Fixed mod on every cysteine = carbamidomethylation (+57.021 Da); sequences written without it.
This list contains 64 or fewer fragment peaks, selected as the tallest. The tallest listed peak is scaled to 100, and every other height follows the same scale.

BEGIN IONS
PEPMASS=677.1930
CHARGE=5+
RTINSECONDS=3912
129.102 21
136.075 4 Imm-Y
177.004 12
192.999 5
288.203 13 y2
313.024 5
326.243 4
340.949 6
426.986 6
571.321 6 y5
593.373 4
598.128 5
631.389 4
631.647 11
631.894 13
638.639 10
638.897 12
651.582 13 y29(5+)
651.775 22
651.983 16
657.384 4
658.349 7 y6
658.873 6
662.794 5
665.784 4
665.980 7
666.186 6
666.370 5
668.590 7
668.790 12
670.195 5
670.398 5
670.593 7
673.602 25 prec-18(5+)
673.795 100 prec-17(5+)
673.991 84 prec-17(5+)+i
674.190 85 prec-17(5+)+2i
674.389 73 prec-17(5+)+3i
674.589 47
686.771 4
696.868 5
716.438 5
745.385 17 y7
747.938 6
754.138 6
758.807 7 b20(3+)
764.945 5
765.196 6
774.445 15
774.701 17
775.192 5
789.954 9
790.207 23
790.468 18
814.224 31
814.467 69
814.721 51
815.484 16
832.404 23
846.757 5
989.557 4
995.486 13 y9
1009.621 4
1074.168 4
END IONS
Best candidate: KPTLILRTQLSVRVNAILEKLYSSSGPELR
How sure: about even, 60%
Other contenders: n/a
Observed mass: 3380.929 Da

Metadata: Sampled organism(s): Homo sapiens. The digestion used trypsin. Precursor fragmentation: HCD.